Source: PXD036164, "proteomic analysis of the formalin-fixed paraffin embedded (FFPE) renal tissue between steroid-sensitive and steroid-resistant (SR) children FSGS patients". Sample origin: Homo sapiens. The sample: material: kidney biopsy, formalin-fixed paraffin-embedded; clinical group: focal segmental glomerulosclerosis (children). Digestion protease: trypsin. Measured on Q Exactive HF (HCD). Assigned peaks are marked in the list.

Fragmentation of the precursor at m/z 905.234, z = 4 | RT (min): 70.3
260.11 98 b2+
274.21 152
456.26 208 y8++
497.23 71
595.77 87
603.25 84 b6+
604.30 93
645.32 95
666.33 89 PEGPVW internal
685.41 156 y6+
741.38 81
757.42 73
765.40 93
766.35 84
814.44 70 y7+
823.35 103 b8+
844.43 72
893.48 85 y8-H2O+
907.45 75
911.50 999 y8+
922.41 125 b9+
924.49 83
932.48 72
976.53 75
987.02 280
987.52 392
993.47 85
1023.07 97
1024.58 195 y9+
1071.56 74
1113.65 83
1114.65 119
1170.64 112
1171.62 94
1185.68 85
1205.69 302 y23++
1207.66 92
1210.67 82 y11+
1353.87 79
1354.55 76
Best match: C(cam)VASNAYGVAQSVVNLSVHGPPTVSVLPEGPVWVK
Confidence: probable
Theoretical neutral mass: 3616.8712 Da; Intensity explained: 47%; Backbone bonds with an ion: 10 of 34; Source protein: Basement membrane-specific heparan sulfate proteoglycan core protein (HSPG2, P98160); Residues: 3091-3125; Species: Homo sapiens; Stretches of unproven order: C1-V2, A3-A6, Y7-G8, A10-S12, V13-V24, S25-V26, G30-K35